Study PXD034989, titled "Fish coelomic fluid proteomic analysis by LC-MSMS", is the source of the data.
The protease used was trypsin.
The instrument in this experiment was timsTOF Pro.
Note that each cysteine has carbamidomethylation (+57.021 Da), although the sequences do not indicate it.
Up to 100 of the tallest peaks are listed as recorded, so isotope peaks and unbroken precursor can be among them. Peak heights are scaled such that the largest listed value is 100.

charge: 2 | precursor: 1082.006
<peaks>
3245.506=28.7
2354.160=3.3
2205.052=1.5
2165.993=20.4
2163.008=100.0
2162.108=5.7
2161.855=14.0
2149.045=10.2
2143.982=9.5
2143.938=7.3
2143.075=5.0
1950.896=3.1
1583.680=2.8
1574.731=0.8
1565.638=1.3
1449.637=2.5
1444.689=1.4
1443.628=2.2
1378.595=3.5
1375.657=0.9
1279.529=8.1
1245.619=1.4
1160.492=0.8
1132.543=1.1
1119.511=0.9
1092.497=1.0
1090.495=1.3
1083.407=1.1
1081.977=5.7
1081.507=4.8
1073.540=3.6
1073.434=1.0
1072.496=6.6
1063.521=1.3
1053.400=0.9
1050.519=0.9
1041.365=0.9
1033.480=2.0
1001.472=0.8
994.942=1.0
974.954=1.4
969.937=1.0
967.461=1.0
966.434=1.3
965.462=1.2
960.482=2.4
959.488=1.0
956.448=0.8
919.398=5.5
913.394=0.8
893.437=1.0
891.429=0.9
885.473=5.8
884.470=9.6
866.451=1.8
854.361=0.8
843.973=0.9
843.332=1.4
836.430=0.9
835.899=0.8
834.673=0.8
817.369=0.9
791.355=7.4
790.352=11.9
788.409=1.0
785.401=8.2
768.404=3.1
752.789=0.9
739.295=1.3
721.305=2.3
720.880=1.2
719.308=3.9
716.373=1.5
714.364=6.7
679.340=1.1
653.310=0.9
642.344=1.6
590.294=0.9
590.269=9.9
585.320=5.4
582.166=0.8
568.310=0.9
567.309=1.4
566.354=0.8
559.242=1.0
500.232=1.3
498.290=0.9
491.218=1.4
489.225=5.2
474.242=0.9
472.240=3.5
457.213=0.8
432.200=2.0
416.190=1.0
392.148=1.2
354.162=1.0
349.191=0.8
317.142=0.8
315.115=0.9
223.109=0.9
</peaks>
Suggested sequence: TLQELEAVCSLEAETGPCR 0.99
PTMs: only the fixed ones; Calculated mass: 2161.9984 Da; Matched intensity: 51%; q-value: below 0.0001; Neutral mass: 2161.997 Da; Stretches of unproven order: T1-L2, Q3-E4, S10-L11, P17-R19
Peak assignments: y3 = 432.20, b4 = 472.24, y4 = 489.23, QELE internal = 500.23, b5-H2O = 567.31, b5-H2O 13C = 568.31, b5 = 585.32, y5 = 590.27, b6 = 714.36, y6 = 719.31, b7 = 785.40, y7 = 790.35, y7 13C = 791.36, b8-H2O = 866.45, b8 = 884.47, b8 13C = 885.47, y8 = 919.40, y17-NH3^2 = 966.43, y17^2 = 974.95, y10 = 1119.51, y11 = 1279.53, y12 = 1378.60, b13 = 1444.69, y13 = 1449.64, parent = 2163.01